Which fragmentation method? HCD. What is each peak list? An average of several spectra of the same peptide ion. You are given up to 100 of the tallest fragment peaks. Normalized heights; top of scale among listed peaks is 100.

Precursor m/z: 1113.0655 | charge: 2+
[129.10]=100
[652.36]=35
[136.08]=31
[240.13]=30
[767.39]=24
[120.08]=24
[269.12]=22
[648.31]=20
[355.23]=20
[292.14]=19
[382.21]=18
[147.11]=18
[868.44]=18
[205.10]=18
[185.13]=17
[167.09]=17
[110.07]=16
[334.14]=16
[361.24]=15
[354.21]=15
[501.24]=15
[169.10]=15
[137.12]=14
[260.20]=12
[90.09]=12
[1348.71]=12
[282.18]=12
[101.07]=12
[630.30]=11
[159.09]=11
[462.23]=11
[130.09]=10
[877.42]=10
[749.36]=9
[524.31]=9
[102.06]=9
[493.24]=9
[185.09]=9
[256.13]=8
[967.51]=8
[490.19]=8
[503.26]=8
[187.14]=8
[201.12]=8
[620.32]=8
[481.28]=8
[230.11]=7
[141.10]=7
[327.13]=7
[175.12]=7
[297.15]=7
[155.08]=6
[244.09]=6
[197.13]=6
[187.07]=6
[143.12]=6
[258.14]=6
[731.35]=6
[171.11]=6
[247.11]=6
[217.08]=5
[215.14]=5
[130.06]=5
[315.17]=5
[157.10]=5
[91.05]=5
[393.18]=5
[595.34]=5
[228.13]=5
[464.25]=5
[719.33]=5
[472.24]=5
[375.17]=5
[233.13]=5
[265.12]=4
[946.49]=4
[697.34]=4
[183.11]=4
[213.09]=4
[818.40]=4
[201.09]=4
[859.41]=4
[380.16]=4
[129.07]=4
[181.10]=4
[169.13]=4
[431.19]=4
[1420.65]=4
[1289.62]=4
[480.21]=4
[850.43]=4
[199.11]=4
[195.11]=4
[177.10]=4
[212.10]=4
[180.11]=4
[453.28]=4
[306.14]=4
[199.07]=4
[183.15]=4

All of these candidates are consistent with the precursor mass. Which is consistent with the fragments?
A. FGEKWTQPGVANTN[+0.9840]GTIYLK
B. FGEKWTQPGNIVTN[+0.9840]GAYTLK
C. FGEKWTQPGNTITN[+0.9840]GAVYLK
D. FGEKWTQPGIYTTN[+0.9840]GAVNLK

B fits best. Matching b and y ions: 10 for A, 17 for B, 10 for C and 10 for D.

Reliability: 0.99
Ions assigned:
101.07 → immonium Q
102.06 → immonium E
120.08 → immonium F
129.10 → y1-H2O
130.09 → y1-NH3
136.08 → immonium Y
147.11 → y1
159.09 → immonium W
177.10 → a2
205.10 → b2
244.09 → N[+0.9840]GA internal
260.20 → y2
269.12 → PGN internal
297.15 → GEK-H2O internal
306.14 → a3
315.17 → GEK internal
334.14 → b3
361.24 → y3
382.21 → PGNI internal
393.18 → GAYT internal
462.23 → b4
481.28 → PGNIV internal
501.24 → GEKW internal
524.31 → y4
595.34 → y5
620.32 → a5
630.30 → b5-H2O
648.31 → b5
652.36 → y6
731.35 → b6-H2O
749.36 → b6
767.39 → y7
850.43 → y8-H2O
859.41 → b7-H2O
868.44 → y8
877.42 → b7
946.49 → y17++
967.51 → y9
1348.71 → y13